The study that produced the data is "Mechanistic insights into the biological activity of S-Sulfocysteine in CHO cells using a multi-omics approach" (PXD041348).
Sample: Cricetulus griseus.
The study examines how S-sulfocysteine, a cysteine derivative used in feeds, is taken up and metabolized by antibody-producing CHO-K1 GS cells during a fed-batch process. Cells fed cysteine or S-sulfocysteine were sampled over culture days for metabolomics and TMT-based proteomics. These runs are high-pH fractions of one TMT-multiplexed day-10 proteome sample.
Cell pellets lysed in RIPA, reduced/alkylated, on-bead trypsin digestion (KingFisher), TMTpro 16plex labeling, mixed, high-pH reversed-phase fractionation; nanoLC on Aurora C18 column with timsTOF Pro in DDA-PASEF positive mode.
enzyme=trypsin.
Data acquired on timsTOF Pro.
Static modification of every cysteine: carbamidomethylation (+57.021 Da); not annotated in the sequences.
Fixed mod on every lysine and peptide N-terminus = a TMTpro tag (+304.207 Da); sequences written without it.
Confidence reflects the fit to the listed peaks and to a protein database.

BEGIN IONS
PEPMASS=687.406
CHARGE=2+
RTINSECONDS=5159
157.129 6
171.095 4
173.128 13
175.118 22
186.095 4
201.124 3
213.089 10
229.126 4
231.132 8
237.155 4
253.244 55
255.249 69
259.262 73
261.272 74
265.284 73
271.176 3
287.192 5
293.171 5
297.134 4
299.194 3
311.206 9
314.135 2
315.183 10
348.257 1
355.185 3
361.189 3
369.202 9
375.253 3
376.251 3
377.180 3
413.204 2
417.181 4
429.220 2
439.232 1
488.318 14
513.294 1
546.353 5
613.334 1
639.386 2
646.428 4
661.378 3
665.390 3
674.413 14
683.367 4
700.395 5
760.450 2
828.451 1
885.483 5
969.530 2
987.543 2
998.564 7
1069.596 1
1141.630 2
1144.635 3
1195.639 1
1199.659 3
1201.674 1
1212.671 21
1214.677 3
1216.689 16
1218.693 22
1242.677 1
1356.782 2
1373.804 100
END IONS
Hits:
- ALGQPDTVLR - probable
Modified residues: only the fixed ones | Matched intensity: 26% | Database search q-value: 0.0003 | Observed mass: 1372.797 Da | Residues the ladder does not order: P5-D6, V8-L9
Explained peaks: 175.118 (y1) | 271.176 (y2-NH3) | 293.171 (y5-H2O(2+)) | 348.257 (a1) | 376.251 (b1) | 488.318 (y4) | 546.353 (b3) | 674.413 (b4) | 683.367 (y6-NH3) | 700.395 (y6) | 828.451 (y7) | 885.483 (y8) | 969.530 (b7-H2O) | 987.543 (b7) | 998.564 (y9) | 1069.596 (b8-NH3) | 1373.804 (precursor)